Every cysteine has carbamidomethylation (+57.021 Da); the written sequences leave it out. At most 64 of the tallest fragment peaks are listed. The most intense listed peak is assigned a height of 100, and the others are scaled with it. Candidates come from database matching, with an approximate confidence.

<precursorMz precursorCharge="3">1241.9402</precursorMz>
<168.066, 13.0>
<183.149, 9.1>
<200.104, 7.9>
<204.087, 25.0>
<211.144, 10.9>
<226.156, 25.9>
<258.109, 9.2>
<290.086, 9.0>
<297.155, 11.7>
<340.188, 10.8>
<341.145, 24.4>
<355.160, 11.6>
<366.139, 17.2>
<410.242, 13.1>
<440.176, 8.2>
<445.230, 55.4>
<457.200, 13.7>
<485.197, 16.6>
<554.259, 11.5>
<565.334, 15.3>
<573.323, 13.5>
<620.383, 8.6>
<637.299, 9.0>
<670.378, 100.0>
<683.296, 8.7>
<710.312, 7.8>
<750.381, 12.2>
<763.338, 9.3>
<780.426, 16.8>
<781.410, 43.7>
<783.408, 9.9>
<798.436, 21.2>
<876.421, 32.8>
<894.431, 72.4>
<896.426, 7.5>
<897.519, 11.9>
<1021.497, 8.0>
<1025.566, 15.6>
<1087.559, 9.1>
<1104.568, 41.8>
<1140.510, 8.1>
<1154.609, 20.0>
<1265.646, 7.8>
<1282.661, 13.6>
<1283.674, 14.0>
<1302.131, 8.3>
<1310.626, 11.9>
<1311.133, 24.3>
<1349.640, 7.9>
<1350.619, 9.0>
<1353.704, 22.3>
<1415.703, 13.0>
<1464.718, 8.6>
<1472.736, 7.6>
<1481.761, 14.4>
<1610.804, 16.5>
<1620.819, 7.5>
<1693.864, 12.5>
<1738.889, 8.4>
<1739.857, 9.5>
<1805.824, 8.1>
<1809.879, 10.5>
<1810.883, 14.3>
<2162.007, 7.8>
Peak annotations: int. LP-CO at 183.149 | int. QA at 200.104 | int. LP at 211.144 | int. PK at 226.156 | int. EQ at 258.109 | int. PQA at 297.155 | int. LPE at 340.188 | int. PDQ at 341.145 | int. PEQ at 355.160 | int. PQAL at 410.242 | y4 at 445.230 | b5 at 485.197 | int. PEQAQ at 554.259 | int. PKPLE at 565.334 | y5 at 573.323 | int. PDQPQA at 637.299 | y6 at 670.378 | int. PEQAQE at 683.296 | b7 at 710.312 | b8-H2O at 763.338 | y7-H2O at 780.426 | y7-NH3 at 781.410 | y7 at 798.436 | b9-H2O at 876.421 | b9 at 894.431 | y9 at 1025.566 | b11 at 1104.568 | y10 at 1154.609 | y11-NH3 at 1265.646 | y11 at 1282.661 | y11 iso1 at 1283.674 | y23-NH3++ at 1302.131 | y23++ at 1310.626 | y23++ iso1 at 1311.133 | y12 at 1353.704 | y25++ at 1415.703 | y13-NH3 at 1464.718 | y13 at 1481.761 | y14 at 1610.804 | y16 at 1809.879 | y16 iso1 at 1810.883
Suggested sequence: GSPDQPQALPLPEQAQEQAQEQAQEQVQPKPLES
ID confidence: 99%
Modified residues: none
Formula: C158H251N45O59
Monoisotopic mass: 3722.8024 Da
Intensity explained: 77%
Bond coverage: 15 of 33
Protein's organism: Mus musculus
Stretches of unproven order: G1-Q5, P6-Q7, A8-L9, P10-L11, P12-Q18, A19-Q20, Q26-V27, P31-S34

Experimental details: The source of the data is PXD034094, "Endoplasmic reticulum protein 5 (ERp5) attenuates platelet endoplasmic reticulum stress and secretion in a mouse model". The sample was obtained from Mus musculus. Sample conditions: genotype: wild type; material: platelet releasate; treatment: thrombin 0.5 U/ml; time: 5 min; sex: male. Digested with trypsin. Fragmentation: HCD; instrument: Q Exactive HF.